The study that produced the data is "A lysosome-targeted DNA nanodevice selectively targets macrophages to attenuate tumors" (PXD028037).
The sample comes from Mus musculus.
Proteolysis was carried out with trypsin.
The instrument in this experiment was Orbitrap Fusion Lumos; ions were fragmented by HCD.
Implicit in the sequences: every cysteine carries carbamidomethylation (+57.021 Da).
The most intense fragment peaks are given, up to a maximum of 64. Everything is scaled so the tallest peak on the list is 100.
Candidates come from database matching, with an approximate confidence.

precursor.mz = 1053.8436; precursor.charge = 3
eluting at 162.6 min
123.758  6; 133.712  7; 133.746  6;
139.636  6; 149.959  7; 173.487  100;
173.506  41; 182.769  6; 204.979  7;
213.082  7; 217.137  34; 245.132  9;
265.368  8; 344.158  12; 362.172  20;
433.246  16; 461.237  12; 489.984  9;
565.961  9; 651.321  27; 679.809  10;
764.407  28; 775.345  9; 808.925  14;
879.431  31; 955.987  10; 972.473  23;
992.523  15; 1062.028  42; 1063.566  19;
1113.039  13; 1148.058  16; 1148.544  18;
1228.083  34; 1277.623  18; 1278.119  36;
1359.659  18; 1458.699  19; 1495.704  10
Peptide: MLPTYVCATPDGTEKGDFLALDLGGTNFR (good)
Mods: only the fixed ones; Formula: C139H215N35O45S2; Monoisotopic mass: 3158.5053 Da; Precursor error: +1.2 ppm; Matched intensity: 49%; Bonds covered: 11 of 28; Species: Mus musculus; Neutral mass: 3158.509 Da
Fragment annotation:
- 217.14: a2
- 245.13: b2
- 362.17: internal-PTY
- 651.32: y6
- 764.41: y7
- 879.43: y8
- 955.99: y18^2+
- 972.47: y27^3+
- 992.52: y9
- 1062.03: y20^2+
- 1063.57: y10
- 1148.06: y22^2+
- 1228.08: y23^2+
- 1277.62: y24^2+
- 1278.12: y24^2+ isotope